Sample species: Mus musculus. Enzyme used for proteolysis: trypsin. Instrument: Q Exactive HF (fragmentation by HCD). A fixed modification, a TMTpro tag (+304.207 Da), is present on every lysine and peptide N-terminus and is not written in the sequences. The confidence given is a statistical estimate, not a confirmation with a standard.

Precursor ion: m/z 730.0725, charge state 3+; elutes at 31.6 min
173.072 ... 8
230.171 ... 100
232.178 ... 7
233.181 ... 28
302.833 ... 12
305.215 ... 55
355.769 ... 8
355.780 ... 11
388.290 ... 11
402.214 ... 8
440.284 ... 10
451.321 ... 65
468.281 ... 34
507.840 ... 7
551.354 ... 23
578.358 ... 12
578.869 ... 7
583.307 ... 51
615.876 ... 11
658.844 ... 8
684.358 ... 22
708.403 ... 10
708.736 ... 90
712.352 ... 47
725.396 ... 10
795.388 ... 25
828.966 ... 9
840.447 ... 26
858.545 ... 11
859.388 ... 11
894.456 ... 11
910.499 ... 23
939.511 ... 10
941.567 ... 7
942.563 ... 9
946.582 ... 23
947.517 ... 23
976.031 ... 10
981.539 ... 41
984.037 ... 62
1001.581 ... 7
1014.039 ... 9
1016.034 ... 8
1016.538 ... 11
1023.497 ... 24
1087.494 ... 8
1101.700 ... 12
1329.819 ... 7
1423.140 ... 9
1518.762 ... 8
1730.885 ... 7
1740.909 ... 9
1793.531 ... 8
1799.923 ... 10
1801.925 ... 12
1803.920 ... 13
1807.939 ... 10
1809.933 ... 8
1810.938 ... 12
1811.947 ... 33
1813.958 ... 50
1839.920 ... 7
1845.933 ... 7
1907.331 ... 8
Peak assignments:
451.321: y1
507.840: y3^2
1101.700: y4
551.354: y4^2
615.876: y5^2
1329.819: y6
468.281: b1
583.307: b2
712.352: b3
859.388: b4
1087.494: b6
795.388: b4-CH4SO
894.456: b5-CH4SO
1023.497: b6-CH4SO
440.284: a1
684.358: a3
708.736: precursor-CH4SO^3
305.215: tag ion
Interpretation: YDEM[+15.9949]VESMKK
Assignment confidence: 99%
PTMs: oxidation on M4
Molecular formula: C77[13C]21H161N15[15N]6O29S2
Monoisotopic mass: 2187.1737 Da
Precursor mass error: +10.0 ppm
Bond coverage: 8 of 9
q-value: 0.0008
Taxon: Mus musculus
Precursor neutral mass: 2187.196 Da